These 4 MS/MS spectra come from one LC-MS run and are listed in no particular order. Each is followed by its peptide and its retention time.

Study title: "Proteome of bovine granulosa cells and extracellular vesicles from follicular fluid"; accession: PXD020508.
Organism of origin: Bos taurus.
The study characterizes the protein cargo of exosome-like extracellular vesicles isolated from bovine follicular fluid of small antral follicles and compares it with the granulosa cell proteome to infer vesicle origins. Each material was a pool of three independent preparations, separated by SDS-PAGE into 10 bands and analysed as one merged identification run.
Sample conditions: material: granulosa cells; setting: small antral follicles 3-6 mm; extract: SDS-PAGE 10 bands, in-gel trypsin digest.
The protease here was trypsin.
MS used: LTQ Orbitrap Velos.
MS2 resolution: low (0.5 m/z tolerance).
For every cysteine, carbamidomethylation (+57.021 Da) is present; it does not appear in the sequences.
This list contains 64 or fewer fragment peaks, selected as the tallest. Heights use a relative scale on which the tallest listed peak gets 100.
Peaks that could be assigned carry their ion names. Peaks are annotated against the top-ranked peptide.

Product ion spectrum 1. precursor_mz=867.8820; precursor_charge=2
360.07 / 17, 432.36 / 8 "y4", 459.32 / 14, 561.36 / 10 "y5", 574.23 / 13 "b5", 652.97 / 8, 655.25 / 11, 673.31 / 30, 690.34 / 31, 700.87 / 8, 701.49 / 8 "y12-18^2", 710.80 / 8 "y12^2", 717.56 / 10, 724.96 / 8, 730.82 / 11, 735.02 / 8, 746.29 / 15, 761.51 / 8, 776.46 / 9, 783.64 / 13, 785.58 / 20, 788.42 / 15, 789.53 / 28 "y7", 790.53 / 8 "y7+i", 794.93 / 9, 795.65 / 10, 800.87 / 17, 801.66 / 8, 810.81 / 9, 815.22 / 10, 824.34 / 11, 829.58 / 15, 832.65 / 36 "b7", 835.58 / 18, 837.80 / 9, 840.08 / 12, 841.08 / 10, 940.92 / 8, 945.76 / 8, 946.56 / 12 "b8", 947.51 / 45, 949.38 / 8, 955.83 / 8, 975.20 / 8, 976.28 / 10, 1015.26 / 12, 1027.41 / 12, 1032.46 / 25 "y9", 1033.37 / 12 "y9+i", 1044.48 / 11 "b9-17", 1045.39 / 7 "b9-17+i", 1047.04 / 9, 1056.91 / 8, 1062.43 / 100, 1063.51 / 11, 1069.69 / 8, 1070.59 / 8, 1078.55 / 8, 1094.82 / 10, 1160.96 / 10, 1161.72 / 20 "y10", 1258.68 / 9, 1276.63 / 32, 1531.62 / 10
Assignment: IDSEEEENDLEGLSR
P(correct): 0.90
Elution time: 77.1 minutes

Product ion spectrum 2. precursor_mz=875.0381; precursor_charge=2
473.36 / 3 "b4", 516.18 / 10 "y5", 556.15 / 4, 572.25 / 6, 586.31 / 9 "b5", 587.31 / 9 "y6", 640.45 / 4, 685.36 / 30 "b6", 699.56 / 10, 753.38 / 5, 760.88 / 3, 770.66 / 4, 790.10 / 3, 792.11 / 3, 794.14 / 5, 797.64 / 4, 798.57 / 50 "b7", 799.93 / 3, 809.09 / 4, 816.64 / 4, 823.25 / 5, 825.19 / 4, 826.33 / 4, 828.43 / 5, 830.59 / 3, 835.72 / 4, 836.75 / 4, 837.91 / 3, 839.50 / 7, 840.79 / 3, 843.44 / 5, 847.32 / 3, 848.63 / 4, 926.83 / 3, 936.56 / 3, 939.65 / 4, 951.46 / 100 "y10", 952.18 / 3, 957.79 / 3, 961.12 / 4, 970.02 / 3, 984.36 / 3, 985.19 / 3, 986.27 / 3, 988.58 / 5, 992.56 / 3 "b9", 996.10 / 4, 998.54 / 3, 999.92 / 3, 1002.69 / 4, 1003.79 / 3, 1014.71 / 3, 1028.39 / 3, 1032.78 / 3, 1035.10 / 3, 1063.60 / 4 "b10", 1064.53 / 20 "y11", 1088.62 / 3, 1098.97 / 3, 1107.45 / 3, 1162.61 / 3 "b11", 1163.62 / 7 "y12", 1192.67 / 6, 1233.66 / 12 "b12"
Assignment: LLVFLVIPPAVAPGTNK
P(correct): 0.99
Elution time: 69.2 minutes

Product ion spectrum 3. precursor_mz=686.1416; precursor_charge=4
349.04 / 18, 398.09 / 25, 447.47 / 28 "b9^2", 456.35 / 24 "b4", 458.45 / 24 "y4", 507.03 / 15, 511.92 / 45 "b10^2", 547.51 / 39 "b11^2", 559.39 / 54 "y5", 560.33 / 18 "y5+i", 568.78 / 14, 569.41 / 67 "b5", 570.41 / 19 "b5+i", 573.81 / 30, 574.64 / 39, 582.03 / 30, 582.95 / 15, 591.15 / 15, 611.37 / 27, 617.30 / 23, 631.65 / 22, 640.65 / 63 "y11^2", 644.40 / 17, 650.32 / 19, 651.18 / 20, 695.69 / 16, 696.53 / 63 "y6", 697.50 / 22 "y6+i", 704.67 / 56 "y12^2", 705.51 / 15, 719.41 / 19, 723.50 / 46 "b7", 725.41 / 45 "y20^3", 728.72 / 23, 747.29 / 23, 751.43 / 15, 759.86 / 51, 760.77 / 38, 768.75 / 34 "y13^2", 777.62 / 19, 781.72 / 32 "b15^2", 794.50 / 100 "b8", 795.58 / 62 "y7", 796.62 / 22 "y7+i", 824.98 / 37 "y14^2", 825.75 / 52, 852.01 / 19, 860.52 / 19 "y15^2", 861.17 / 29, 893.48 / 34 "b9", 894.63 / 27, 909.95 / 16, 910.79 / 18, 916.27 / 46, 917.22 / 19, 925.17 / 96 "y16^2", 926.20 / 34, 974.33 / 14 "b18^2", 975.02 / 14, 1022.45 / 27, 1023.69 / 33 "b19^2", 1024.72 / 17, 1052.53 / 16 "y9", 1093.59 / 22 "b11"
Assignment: RVAELPGAVEALQKVQEQVHTLLGR
P(correct): 0.99
Elution time: 65.8 minutes

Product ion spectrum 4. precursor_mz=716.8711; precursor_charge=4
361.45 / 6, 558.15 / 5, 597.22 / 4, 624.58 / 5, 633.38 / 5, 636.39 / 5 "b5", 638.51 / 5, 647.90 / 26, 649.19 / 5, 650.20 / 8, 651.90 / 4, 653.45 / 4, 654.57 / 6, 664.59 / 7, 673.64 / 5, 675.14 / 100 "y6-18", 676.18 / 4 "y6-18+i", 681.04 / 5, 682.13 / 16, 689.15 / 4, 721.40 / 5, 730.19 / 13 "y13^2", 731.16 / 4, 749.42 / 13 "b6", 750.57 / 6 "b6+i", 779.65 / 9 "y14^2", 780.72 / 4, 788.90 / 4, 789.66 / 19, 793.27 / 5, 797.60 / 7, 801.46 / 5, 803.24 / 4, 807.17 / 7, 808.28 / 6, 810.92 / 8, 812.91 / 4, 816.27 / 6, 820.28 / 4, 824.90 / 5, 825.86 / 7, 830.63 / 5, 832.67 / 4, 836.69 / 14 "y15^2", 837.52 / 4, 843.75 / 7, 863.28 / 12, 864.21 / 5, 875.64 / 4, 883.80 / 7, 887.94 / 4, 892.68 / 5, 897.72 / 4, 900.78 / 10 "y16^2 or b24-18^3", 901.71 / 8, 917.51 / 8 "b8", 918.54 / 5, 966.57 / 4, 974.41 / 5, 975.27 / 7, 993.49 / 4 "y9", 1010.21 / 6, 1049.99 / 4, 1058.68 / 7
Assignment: TTNRYLPAFENVLKSHGQDYLVGNK
P(correct): 0.99
Elution time: 55.1 minutes